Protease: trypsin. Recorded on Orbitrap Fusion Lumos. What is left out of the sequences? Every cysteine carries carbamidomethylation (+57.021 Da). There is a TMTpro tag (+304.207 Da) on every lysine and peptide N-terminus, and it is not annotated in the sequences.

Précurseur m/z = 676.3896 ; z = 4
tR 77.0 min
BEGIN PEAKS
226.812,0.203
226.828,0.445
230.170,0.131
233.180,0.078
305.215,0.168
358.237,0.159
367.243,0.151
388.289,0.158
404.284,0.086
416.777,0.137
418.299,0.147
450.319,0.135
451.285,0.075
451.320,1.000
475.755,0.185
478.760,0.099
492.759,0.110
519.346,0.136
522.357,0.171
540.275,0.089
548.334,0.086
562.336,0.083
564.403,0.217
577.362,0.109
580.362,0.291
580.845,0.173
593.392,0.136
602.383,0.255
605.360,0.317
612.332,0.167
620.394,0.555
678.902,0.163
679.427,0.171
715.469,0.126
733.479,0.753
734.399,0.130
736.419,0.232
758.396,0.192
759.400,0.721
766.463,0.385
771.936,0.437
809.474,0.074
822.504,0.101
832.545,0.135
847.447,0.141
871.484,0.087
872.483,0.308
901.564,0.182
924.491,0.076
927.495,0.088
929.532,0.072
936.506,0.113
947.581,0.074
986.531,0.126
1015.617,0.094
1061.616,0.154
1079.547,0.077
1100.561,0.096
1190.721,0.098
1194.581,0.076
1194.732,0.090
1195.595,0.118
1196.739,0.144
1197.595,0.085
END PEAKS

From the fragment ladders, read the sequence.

The 4+ precursor at m/z 676.3896 corresponds to a neutral mass of 2701.529 Da.

For the y series, read from the C-terminus and start from water plus a proton (19.018):
y1 451.320: +432.302 = K(+304.21)
y2 580.362: +129.042 = E
y4 809.474: +229.112 = a gap that may be Q + T (this step gives no order)
y5 924.491: +115.017 = D
From the end of the y ladder to the whole peptide (MH+): 1778.05 = a gap that this step does not resolve

Reading the b ions from the N-terminus, with a proton (1.007) as the start:
b1 418.299: +417.292 = L/I with the terminal +304.21
b2 519.346: +101.047 = T
b3 620.394: +101.048 = T
b4 733.479: +113.085 = L/I
b5 832.545: +99.066 = V
b6 947.581: +115.036 = tentatively D
b7 1061.616: +114.035 = N

Joining the ladders at b 1061.616 and y 924.491: 717.44 = a gap that this step does not resolve

From these steps alone: LTTLV[gap 115.036]N[gap 717.44]D[gap 229.112]EK. I and L are not distinguished.

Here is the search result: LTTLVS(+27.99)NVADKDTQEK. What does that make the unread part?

S(+27.99) weighs 115.027, for the gap of 115.036.
VADK(+304.21) weighs 717.435, for the gap of 717.44.
TQ weighs 229.106, for the gap of 229.112.
The peptide's calculated mass is 2701.532 Da.

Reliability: 0.85
Fragment matches: 305.215 (whole tag) | 418.299 (b1) | 451.320 (y1) | 519.346 (b2) | 580.362 (y2) | 602.383 (b3-H2O) | 620.394 (b3) | 678.902 (y6²⁺) | 715.469 (b4-H2O) | 733.479 (b4) | 734.399 (ADKD internal) | 736.419 (y7²⁺) | 771.936 (y8²⁺) | 809.474 (y4) | 832.545 (b5) | 924.491 (y5) | 927.495 (y11-NH3²⁺) | 947.581 (b6) | 1061.616 (b7)